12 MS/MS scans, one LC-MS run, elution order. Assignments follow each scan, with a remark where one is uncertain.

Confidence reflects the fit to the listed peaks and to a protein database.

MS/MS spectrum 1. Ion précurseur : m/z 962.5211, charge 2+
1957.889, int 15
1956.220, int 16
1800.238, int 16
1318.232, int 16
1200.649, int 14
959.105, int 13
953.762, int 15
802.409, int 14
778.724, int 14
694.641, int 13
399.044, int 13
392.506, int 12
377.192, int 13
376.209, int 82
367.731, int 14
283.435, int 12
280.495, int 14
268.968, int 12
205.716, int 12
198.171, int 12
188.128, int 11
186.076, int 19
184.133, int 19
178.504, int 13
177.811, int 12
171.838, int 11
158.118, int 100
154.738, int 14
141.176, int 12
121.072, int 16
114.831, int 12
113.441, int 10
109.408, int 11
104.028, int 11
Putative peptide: unknown

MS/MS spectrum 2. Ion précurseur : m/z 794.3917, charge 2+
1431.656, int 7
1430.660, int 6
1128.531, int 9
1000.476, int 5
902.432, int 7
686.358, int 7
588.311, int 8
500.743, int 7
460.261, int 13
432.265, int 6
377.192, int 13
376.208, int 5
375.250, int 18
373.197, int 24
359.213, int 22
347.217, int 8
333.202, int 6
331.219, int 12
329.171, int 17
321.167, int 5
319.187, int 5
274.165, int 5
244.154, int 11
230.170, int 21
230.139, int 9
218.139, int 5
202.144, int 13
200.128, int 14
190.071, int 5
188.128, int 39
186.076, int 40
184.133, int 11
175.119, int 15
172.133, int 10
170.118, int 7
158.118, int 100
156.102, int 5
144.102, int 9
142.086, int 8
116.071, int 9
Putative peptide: [TMT6plex]-ETPEGQEAAAAER, 90%
PTMs: a TMT 6/10/11-plex tag on the N-terminus
Backbone bonds with an ion: 5 of 12
Matched peaks: y1 (175.119); whole tag (230.170); a1 (331.219); b1 (359.213); a2 (432.265); b2 (460.261); y6 (588.311); b4 (686.358); y9 (902.432); b7 (1000.476); y11 (1128.531)

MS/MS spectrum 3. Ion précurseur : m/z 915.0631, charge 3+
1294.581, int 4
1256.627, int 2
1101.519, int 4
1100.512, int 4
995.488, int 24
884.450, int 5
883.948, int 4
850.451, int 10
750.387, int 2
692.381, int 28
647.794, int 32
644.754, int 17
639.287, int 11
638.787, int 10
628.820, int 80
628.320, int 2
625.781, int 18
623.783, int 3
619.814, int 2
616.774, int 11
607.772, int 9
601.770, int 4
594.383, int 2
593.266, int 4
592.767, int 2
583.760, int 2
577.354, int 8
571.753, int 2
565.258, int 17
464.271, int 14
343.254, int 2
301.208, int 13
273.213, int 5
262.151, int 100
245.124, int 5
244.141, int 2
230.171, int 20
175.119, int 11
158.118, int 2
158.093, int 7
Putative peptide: unidentified

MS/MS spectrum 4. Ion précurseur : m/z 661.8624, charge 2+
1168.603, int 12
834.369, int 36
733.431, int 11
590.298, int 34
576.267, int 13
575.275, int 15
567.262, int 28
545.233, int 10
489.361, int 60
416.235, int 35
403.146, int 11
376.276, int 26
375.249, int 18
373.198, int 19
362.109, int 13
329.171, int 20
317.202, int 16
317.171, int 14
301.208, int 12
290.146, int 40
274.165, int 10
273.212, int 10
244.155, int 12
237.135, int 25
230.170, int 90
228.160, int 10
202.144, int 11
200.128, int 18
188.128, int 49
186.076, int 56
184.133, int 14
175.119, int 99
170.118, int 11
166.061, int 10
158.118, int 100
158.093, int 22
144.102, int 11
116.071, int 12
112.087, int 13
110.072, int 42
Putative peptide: [TMT6plex]-SASDEDLK[TMT6plex], 98%
PTMs: a TMT 6/10/11-plex tag on the N-terminus and a TMT 6/10/11-plex tag on K8
Backbone bonds with an ion: 4 of 7
Matched peaks: whole tag (230.170); b1 (317.202); y1 (376.276); y2 (489.361); b4 (590.298); y4 (733.431); b6 (834.369)

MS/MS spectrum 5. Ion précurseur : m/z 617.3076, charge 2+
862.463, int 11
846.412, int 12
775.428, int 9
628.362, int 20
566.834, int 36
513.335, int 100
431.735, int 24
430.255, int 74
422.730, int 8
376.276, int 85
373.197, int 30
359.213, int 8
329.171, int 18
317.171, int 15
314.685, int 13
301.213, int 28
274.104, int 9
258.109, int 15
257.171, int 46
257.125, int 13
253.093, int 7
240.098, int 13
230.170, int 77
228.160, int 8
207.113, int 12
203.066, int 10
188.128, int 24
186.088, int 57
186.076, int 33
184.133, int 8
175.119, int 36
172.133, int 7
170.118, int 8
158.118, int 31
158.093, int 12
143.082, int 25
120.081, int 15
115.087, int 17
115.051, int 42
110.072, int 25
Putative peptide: no reliable match

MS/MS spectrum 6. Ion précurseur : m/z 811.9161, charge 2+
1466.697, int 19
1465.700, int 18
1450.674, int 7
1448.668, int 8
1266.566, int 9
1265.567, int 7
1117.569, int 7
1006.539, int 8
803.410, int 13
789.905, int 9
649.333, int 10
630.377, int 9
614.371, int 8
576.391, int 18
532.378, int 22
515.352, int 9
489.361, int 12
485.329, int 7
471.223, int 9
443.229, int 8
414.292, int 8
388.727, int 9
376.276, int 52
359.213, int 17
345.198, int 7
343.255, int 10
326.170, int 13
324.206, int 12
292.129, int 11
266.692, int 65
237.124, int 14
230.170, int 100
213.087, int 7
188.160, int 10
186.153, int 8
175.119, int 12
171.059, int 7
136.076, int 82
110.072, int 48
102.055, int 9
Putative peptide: no confident match

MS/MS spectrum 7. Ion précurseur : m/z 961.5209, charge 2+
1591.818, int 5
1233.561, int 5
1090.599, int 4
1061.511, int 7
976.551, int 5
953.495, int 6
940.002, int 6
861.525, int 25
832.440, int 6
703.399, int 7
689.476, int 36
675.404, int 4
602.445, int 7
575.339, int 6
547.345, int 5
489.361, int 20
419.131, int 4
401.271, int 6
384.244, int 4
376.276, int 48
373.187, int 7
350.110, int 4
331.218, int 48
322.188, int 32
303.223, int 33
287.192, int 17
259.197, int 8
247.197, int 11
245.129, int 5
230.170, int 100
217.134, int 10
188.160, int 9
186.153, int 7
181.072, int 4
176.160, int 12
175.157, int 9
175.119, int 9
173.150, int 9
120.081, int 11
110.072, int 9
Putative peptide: [TMT6plex]-TPFQENDGDSLLK[TMT6plex], 99%
PTMs: a TMT 6/10/11-plex tag on the N-terminus and a TMT 6/10/11-plex tag on K13
Backbone bonds with an ion: 10 of 12
Matched peaks: imm. F (120.081); int. PF-CO (217.134); whole tag (230.170); int. PF (245.129); a1 (303.223); b1 (331.218); int. PFQ (373.187); y1 (376.276); y2 (489.361); a3 (547.345); b3 (575.339); y3 (602.445); a4 (675.404); y4 (689.476); b4 (703.399); b5 (832.440); y6 (861.525); y7 (976.551); b7 (1061.511); y8 (1090.599); b9 (1233.561); y12 (1591.818)

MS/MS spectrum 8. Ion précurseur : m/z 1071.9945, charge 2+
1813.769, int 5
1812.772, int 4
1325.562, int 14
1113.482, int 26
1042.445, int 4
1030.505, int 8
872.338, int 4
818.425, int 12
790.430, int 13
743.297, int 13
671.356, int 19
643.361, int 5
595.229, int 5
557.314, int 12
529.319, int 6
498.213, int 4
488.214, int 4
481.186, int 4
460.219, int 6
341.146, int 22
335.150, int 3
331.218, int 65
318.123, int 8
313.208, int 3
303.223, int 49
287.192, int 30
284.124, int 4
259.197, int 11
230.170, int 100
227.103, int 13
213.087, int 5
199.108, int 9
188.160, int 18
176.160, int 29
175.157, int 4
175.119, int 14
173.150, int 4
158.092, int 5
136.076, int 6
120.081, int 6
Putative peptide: [TMT6plex]-TPENFPDAGLEMNYC[Carbamidomethyl]R, 99%
PTMs: a TMT 6/10/11-plex tag on the N-terminus and carbamidomethylation on C15
Backbone bonds with an ion: 11 of 15
Matched peaks: imm. F (120.081); imm. Y (136.076); y1-NH3 (158.092); y1 (175.119); int. PE-CO (199.108); int. PD (213.087); int. PE (227.103); whole tag (230.170); int. PDA (284.124); a1 (303.223); y2-NH3 (318.123); b1 (331.218); y2 (335.150); int. PEN (341.146); y3-NH3 (481.186); int. PENF (488.214); y3 (498.213); a3 (529.319); b3 (557.314); y4-NH3 (595.229); a4 (643.361); b4 (671.356); y5 (743.297); a5 (790.430); b5 (818.425); y6 (872.338); b7 (1030.505); y8 (1042.445); y9 (1113.482); y11 (1325.562); y15 (1812.772); y15 isotope (1813.769)

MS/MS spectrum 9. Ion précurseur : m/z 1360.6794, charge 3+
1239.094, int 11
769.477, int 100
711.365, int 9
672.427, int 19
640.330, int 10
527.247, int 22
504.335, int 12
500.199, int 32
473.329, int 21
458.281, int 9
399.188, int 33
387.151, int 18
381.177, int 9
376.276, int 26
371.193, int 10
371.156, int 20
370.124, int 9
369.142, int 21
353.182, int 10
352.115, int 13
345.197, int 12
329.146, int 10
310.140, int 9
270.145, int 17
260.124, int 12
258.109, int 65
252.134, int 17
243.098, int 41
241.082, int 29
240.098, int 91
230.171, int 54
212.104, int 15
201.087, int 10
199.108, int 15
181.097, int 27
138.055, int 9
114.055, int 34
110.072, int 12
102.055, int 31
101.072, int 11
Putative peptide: no peptide assigned

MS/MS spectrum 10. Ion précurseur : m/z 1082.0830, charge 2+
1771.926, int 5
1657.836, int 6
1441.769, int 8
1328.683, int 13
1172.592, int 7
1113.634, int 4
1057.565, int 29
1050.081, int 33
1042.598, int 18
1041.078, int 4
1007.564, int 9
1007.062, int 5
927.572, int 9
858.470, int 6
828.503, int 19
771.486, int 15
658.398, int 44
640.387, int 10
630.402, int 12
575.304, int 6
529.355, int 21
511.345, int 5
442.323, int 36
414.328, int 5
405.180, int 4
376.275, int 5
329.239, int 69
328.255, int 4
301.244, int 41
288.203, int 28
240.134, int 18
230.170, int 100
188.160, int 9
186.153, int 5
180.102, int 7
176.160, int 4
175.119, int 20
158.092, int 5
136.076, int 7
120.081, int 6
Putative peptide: [TMT6plex]-VLSELGVDAQSLSAM[Oxidation]EIR, 99%
PTMs: a TMT 6/10/11-plex tag on the N-terminus and oxidation on M15
Backbone bonds with an ion: 11 of 17
Matched peaks: y1-NH3 (158.092); y1 (175.119); whole tag (230.170); y2 (288.203); a1 (301.244); b1 (329.239); a2 (414.328); b2 (442.323); b3-H2O (511.345); b3 (529.355); a4 (630.402); b4-H2O (640.387); b4 (658.398); b5 (771.486); b6 (828.503); y8-CH4SO (858.470); b7 (927.572); b8 (1042.598); precursor-CH4SO++ (1050.081); y10-CH4SO (1057.565); b9 (1113.634); y11-CH4SO (1172.592); y13-CH4SO (1328.683); y14-CH4SO (1441.769); y16-CH4SO (1657.836)

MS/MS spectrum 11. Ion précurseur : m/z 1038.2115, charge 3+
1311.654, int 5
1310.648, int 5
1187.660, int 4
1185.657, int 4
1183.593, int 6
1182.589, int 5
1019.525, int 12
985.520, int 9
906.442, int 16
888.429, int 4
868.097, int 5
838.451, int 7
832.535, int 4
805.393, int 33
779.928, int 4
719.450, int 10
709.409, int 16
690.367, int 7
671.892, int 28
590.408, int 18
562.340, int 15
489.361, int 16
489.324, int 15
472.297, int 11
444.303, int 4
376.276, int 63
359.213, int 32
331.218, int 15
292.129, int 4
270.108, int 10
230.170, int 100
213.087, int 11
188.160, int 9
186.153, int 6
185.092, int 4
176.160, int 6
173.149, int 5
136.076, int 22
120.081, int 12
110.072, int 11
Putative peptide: unassigned

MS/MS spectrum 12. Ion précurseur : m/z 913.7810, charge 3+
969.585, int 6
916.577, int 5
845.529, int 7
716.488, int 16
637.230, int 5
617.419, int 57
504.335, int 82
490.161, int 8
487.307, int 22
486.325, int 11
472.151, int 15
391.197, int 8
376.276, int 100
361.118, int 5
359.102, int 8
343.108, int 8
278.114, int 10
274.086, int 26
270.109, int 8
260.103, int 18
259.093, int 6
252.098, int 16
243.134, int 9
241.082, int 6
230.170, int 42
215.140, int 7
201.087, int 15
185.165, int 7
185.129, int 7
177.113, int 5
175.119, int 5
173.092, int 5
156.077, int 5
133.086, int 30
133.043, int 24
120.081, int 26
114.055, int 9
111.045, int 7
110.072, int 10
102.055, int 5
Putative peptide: [Acetyl]-AC[Carbamidomethyl]SEFSFHM[Oxidation]PSLEELAEVLQK[TMT6plex], 99%
PTMs: acetylation on the N-terminus, carbamidomethylation on C2, oxidation on M9 and a TMT 6/10/11-plex tag on K21
Backbone bonds with an ion: 10 of 20
Matched peaks: imm. E (102.055); imm. H (110.072); b1 (114.055); imm. F (120.081); imm. C(cam) (133.043); int. AE-CO (173.092); int. LA (185.129); int. AE (201.087); int. LE-CO (215.140); whole tag (230.170); int. EE-H2O (241.082); int. LE (243.134); int. EE (259.093); b2 (274.086); b3-H2O (343.108); b3 (361.118); y1 (376.276); b4-H2O (472.151); y2-H2O (486.325); y2-NH3 (487.307); b4 (490.161); y2 (504.335); y3 (617.419); b5 (637.230); y4 (716.488); y5 (845.529)

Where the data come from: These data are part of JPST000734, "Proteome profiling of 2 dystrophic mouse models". Sample source (organism): Mus musculus. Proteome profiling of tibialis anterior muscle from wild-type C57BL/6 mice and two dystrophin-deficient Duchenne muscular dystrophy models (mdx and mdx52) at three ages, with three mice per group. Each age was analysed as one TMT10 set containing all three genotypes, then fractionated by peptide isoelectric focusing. Experimental condition: strain: C57BL/6 background; material: tibialis anterior muscle; health: mixed: healthy and Duchenne muscular dystrophy models; multiplexed genotypes: wild type, mdx, mdx52 (3 mice each); fraction: IEF fraction 21. The proteins were cleaved with trypsin. Instrument: Q Exactive, HCD.